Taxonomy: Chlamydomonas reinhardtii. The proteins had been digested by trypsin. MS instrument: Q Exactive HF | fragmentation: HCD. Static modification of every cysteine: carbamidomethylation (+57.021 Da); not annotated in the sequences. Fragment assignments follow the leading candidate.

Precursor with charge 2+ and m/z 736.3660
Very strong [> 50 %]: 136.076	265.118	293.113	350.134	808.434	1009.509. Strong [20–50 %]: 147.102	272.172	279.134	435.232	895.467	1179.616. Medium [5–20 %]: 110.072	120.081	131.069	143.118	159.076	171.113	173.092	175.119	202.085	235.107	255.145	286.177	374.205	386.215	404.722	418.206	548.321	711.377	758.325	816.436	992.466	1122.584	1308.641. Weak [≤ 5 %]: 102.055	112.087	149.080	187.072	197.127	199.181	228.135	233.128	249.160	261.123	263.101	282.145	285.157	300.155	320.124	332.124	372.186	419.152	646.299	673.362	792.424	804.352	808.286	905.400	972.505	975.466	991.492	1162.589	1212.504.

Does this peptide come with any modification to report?
None.

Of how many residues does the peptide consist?
It contains 12 residues.

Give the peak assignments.
* 102.06 = immonium E
* 112.09 = immonium R-NH3
* 136.08 = immonium Y
* 143.12 = int. GL-CO
* 159.08 = int. EG-CO
* 171.11 = int. GL
* 175.12 = y1
* 187.07 = int. EG
* 228.14 = int. LN
* 233.13 = int. PY-CO
* 255.15 = y2-NH3
* 261.12 = int. PY
* 265.12 = a2
* 272.17 = y2
* 282.15 = int. EGL-H2O
* 285.16 = int. GLN
* 293.11 = b2
* 300.16 = int. EGL
* 332.12 = b3-H2O
* 350.13 = b3
* 372.19 = int. GLNS
* 374.21 = int. PYL
* 404.72 = y6(2+)
* 418.21 = y3-NH3
* 435.23 = y3
* 548.32 = y4
* 711.38 = y5
* 808.43 = y6
* 895.47 = y7
* 991.49 = y8-H2O
* 1009.51 = y8
* 1122.58 = y9
* 1162.59 = y10-NH3
* 1179.62 = y10

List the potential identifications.
YEGLNSPYLYPR, 0.99

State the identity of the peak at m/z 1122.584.
m/z 1122.584 is due to y9, that is, the last 9 residues (LNSPYLYPR), charge 1+.

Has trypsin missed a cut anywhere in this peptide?
No missed cleavages.

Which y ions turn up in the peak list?
y1, y2, y3, y4, y5, y6, y7, y8, y9 and y10.